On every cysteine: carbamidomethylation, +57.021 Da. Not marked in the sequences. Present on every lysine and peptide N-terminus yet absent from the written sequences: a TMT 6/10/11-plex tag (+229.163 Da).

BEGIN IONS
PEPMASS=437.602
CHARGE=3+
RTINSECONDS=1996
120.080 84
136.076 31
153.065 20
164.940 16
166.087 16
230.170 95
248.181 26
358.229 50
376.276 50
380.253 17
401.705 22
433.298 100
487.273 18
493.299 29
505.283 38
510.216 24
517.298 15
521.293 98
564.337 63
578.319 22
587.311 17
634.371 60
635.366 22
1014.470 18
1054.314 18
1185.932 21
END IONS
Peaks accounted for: 433.30 -> y2; 521.29 -> b2; 230.17 -> whole tag; 564.34 -> y3; 634.37 -> b3; 376.28 -> y1; 358.23 -> b1; 136.08 -> Imm-Y; 493.30 -> a2
Sequence: QYLIMGK
Chance of being right: 99%
Lower-ranked matches: none found
Modified residues: only the fixed ones
Monoisotopic mass: 1309.7834 Da
Intensity explained: 58%
Bonds covered: 6 of 6
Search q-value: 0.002
Stretches of unproven order: none

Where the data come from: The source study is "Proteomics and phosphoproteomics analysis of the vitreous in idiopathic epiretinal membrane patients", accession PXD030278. organism=Homo sapiens. Conditions of this sample: material: vitreous humor. Protein cleavage by trypsin. MS/MS on Orbitrap Exploris 480, fragmentation by HCD.